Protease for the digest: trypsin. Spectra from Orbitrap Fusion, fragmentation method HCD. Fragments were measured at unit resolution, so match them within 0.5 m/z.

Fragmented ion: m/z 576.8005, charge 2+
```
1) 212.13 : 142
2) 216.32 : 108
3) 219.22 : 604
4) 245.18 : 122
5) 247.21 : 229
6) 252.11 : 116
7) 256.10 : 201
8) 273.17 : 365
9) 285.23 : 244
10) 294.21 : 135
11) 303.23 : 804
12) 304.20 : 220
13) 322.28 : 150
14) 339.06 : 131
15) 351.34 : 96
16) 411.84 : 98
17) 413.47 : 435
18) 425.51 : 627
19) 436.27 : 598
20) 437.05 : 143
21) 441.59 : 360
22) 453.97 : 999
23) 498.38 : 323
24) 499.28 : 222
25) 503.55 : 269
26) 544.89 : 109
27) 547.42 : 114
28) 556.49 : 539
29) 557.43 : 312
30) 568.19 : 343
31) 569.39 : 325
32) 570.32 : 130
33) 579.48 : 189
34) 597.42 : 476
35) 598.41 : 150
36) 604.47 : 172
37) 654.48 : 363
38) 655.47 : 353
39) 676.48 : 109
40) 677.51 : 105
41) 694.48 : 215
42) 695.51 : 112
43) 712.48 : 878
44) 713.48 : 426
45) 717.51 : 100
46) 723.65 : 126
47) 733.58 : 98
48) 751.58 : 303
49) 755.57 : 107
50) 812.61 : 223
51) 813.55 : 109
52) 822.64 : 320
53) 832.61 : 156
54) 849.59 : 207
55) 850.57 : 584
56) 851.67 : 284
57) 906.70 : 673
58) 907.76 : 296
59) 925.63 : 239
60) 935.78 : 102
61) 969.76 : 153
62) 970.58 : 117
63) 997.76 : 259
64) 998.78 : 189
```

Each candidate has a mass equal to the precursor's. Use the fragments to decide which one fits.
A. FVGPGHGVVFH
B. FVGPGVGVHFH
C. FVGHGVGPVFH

It is C, FVGHGVGPVFH. The b and y ions that match come to 13 for A, 14 for B and 19 for C.

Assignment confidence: 99%
Labelled peaks: 219.22 = a2 | 247.21 = b2 | 285.23 = y2-H2O | 303.23 = y2 | 425.51 = y8²⁺ | 453.97 = y9²⁺ | 498.38 = b5 | 503.55 = y10²⁺ | 556.49 = y5 | 568.19 = prec-H2O²⁺ | 579.48 = b6-H2O | 597.42 = b6 | 598.41 = b6 M+1 | 654.48 = b7 | 655.47 = y6 | 712.48 = y7 | 713.48 = y7 M+1 | 733.58 = b8-H2O | 751.58 = b8 | 832.61 = b9-H2O | 849.59 = y8 | 850.57 = b9 | 851.67 = b9 M+1 | 906.70 = y9 | 907.76 = y9 M+1 | 997.76 = b10 | 998.78 = b10 M+1